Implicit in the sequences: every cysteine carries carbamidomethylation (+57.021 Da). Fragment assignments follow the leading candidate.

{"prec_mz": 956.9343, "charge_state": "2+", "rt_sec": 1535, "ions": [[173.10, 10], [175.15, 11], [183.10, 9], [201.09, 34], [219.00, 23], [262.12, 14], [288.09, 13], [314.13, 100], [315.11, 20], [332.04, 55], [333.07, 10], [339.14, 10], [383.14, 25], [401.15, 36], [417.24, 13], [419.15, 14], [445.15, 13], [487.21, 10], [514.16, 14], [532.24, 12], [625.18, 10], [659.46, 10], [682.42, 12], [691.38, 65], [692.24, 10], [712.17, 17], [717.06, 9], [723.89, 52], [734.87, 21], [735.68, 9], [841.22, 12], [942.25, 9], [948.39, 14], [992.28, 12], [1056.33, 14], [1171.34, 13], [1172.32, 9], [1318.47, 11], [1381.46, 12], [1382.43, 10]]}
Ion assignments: 175.15 -> y1 +R, 262.12 -> y2 +S, 625.18 -> y5 +SM[Oxidation]E, 712.17 -> y6 +S, 841.22 -> y7 +E, 942.25 -> y8 +T, 1056.33 -> y9 +N, 1171.34 -> y10 +D, 1381.46 -> y12 +PL, 691.38 -> y12^2+, 734.87 -> y13^2+ +S, 219.00 -> b2 +MS, 332.04 -> b3 +L, 445.15 -> b4 +L, 532.24 -> b5 +S, 682.42 -> y12-H2O^2+, 201.09 -> b2-H2O, 314.13 -> b3-H2O, 514.16 -> b5-H2O, 417.24 -> a4, 1172.32 -> y10 isotope, 1382.43 -> y12 isotope
First choice: MSLLSPLDNTESSM[Oxidation]ESR [confident, 99%]
Molecular formula: C76H129N21O32S2 | Theoretical neutral mass: 1911.8554 Da | Mass error: -0.7 ppm | Matched intensity: 64% | Backbone bonds with an ion: 12 of 16 | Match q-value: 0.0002 | Protein: Integrator complex subunit 2 (IntS2, Q9VX31) | Neutral mass: 1911.854 Da

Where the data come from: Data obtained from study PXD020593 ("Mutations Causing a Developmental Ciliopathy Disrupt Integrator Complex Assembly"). Species listed for the study: Drosophila melanogaster and Homo sapiens. Nuclear extracts, anti-FLAG agarose immunoprecipitation, S-Trap digestion with trypsin; nanoLC-MS/MS on C18 PepMap column, Orbitrap Fusion, positive mode top-speed DDA with ion-trap CID MS/MS, label free. Peptides were generated by digestion with trypsin. Tandem mass spectra were obtained on Orbitrap Fusion. Expect fragment mass errors of up to 0.5 m/z.